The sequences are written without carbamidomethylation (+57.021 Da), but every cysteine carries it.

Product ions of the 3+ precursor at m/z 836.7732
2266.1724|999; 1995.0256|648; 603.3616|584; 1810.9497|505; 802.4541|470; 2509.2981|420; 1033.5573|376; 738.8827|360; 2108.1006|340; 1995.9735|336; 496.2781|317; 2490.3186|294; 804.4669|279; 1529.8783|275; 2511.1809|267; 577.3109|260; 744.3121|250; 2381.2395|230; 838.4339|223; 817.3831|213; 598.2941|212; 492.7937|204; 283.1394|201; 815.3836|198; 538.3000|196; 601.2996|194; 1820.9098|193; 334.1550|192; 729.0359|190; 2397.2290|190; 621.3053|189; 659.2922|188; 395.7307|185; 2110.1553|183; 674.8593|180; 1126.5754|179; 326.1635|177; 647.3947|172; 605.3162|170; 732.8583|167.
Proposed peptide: LEGTLWGLHAQAAQTEQAMALLR
Match confidence: probable, 90%
Theoretical neutral mass: 2507.2955 Da
Precursor mass error: +0.9 ppm
Intensity explained: 34%
Bond coverage: 7 of 22
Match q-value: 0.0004
From protein: Scavenger receptor class A member 5 (Scara5, Q8K299)
Location: 149-171
Precursor neutral mass: 2507.298 Da
Order taken from the database: L1-E2, G3-T4, W6-A13, T15-E16, Q17-A18, M19-R23
Peak labels:
2266.1724|999 y(21); 1995.0256|648 y(18); 603.3616|584 y(5); 1810.9497|505 none; 802.4541|470 y(7); 2509.2981|420 none; 1033.5573|376 none; 738.8827|360 b(14)(2+); 2108.1006|340 y(19); 1995.9735|336 none; 496.2781|317 b(5)-H2O; 2490.3186|294 none; 804.4669|279 none; 1529.8783|275 none; 2511.1809|267 none; 577.3109|260 none; 744.3121|250 none; 2381.2395|230 none; 838.4339|223 none; 817.3831|213 none; 598.2941|212 none; 492.7937|204 none; 283.1394|201 none; 815.3836|198 none; 538.3000|196 none; 601.2996|194 none; 1820.9098|193 none; 334.1550|192 none; 729.0359|190 none; 2397.2290|190 none; 621.3053|189 none; 659.2922|188 none; 395.7307|185 none; 2110.1553|183 none; 674.8593|180 b(13)(2+); 1126.5754|179 none; 326.1635|177 none; 647.3947|172 none; 605.3162|170 none; 732.8583|167 none.

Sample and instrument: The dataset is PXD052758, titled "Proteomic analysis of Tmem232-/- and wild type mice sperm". The sample was obtained from Mus musculus. Experimental condition: material: sperm from caudal epididymis; time: 8 weeks old; multiplexed genotypes: Tmem232 knockout and wild type. Proteolytic enzyme: trypsin. Spectra were acquired on timsTOF Pro. Fragments with a clear isotope pattern were recalculated as singly charged ions.